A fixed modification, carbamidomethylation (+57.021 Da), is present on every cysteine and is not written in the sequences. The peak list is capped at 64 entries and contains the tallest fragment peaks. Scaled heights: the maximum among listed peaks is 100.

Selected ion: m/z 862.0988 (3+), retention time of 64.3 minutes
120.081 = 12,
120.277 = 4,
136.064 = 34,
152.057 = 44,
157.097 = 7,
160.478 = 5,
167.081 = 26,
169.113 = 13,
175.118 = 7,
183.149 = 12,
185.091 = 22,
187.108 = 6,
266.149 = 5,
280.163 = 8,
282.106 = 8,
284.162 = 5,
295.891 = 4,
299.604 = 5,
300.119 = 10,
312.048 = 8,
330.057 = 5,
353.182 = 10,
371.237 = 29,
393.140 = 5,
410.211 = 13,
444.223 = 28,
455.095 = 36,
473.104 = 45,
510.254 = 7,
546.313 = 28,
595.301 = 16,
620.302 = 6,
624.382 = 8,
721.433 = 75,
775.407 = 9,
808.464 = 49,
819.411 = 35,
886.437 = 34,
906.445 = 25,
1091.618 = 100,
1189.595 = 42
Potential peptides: {"SGIGQPAFQPDSPLPSVSPALS(+79.97)PVR": 0.90}
Mods: phosphorylation on S22
Molecular formula: C112H179N30O38P
Error: +0.4 ppm
Taxon: Homo sapiens
Measured neutral mass: 2583.275 Da
Order not fixed by the main ion series: S1-Q9, P10-L14, P15-V17, P19-S22, P23-V24
Marked peaks: 120.081 = Imm-F, 157.097 = internal SP-CO, 167.081 = internal SP-H2O, 175.118 = y1, 185.091 = internal SP, 187.108 = internal SV, 266.149 = internal PSV-H2O, 282.106 = internal PDS-H2O, 284.162 = internal PSV, 300.119 = internal PDS, 371.237 = y3, 410.211 = y7++, 444.223 = internal QPAF, 510.254 = internal PDSPL, 546.313 = y11-H3PO4++, 595.301 = y11++, 624.382 = y6-H3PO4, 721.433 = y7-H3PO4, 808.464 = y8-H3PO4, 819.411 = y7, 886.437 = b9, 906.445 = y8, 1091.618 = y11-H3PO4, 1189.595 = y11

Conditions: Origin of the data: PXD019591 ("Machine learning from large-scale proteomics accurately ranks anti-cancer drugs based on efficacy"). Taxonomy: Homo sapiens. Conditions of this sample: material: cancer cell line. Proteolytic enzyme: trypsin. The peptides were measured on Q Exactive Plus.